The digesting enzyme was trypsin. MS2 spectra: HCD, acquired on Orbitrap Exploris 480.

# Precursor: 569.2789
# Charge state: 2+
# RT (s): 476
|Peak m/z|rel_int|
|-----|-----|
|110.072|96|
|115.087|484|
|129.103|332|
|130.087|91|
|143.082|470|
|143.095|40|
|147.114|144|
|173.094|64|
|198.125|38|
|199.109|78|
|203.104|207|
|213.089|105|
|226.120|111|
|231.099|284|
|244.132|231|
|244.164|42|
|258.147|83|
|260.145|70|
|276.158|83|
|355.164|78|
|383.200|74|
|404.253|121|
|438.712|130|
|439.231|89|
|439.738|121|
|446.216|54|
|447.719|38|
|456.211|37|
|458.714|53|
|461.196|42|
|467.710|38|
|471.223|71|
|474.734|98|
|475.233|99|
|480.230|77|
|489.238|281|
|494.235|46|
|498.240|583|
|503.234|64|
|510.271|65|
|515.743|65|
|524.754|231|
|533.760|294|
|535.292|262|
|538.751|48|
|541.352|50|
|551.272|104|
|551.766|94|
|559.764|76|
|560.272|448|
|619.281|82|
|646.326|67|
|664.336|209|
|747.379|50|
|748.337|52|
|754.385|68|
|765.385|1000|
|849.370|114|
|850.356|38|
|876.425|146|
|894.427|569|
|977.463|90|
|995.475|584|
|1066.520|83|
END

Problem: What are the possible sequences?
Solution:
1. AATETEMKEK, secure, 99%

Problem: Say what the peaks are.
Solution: 765.385 [y6]; 995.475 [y8]; 498.240 [y8^2]; 894.427 [y7]; 115.087 [a2]; 143.082 [b2]; 560.272 [parent-H2O^2]; 129.103 [y1-H2O]; 533.760 [y9^2]; 231.099 [int. TE]; 489.238 [y8-H2O^2]; 535.292 [y4]; 524.754 [y9-H2O^2]; 244.132 [b3]; 664.336 [y5]; 203.104 [int. TE-CO]; 876.425 [y7-H2O]; 147.114 [y1]; 438.712 [y7-H2O^2]; 404.253 [y3]; 226.120 [b3-H2O]; 213.089 [int. TE-H2O]; 130.087 [y1-NH3]; 977.463 [y8-H2O]; 1066.520 [y9]; 258.147 [y2-H2O]; 276.158 [y2]; 355.164 [b4-H2O]; 383.200 [y6^2]; 260.145 [int. MK]; 646.326 [y5-H2O]; 173.094 [int. AT]; 747.379 [y6-H2O]; 447.719 [y7^2]; 456.211 [b5-H2O]

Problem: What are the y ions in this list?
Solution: y1, y2, y3, y4, y5, y6, y7, y8 and y9.

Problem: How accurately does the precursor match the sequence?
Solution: The computed m/z is 569.2764; the error is therefore +4.3 ppm.